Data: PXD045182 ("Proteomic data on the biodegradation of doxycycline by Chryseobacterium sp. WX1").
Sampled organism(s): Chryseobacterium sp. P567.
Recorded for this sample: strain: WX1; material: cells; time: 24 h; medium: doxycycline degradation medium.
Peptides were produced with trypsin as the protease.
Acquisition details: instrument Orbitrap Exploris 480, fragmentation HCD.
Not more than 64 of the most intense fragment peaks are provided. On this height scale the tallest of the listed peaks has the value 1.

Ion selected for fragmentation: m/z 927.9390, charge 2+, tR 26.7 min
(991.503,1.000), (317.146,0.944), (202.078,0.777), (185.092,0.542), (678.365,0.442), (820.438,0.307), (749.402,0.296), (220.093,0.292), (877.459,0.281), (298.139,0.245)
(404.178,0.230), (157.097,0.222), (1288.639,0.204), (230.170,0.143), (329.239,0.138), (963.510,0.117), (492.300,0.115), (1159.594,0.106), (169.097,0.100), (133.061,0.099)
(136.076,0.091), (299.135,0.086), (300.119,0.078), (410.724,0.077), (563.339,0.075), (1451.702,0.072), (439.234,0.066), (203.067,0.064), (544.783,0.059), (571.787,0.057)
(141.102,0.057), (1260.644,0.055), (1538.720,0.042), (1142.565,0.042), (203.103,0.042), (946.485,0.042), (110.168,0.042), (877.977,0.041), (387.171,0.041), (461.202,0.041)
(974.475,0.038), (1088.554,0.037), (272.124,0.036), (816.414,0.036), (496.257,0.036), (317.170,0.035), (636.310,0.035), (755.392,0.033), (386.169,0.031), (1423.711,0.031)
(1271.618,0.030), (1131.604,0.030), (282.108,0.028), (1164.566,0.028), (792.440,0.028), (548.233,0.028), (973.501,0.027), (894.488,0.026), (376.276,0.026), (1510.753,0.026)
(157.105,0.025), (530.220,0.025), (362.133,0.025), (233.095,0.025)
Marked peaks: y1 +N at 133.061, y2 +S at 220.093, y3 +P at 317.146, y4 +S at 404.178, b1 +[TMT6plex]-V at 329.239, b2 +Y at 492.300, b3 +A at 563.339, b4 +D at 678.365, b5 +A at 749.402, b6 +A at 820.438, b7 +G at 877.459, b8 +N at 991.503, b9 +P at 1088.554, b10 +A at 1159.594, b11 +E at 1288.639, b12 +Y at 1451.702, b13 +S at 1538.720, y2-NH3 at 203.067, y3-H2O at 299.135, y3-NH3 at 300.119, y4-H2O at 386.169, b8-H2O at 973.501, b8-NH3 at 974.475, b10-NH3 at 1142.565, b11-NH3 at 1271.618, a6 at 792.440, a8 at 963.510, a10 at 1131.604, a11 at 1260.644, a12 at 1423.711, int. PA-CO at 141.102, int. SP-CO at 157.097, int. PA at 169.097, int. SP at 185.092, int. SPS at 272.124, int. PAE at 298.139, int. PAEY at 461.202, int. PAEYS at 548.233, imm. Y at 136.076, tag ion at 230.170
Peptide matches:
1. [TMT6plex]-VYADAAGNPAEYSPSN (confidence 99%)
Modifications: a TMT 6/10/11-plex tag on the N-terminus
Molecular formula: C78[13C]4H120N19[15N]O29
Precursor error: -0.0 ppm
Bond coverage: 15 of 15
Neutral mass: 1853.863 Da
Termini: one end was not made by the enzyme